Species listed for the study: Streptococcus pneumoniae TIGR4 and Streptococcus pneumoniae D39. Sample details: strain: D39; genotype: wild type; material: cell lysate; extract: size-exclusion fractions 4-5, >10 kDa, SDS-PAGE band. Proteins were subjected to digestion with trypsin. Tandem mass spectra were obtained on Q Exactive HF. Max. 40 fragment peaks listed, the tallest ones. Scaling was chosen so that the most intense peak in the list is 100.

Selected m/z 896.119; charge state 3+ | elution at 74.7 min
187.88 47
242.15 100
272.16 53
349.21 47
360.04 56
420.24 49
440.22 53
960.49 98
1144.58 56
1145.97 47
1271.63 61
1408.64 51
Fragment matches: y3 +TTK at 349.21, y9 at 960.49, b3 +SAL at 272.16, internal PVDQ at 440.22
Proposed peptide: SALQAEGVTFPIHLDM[Oxidation]PVDQTATTK
ID confidence: 60%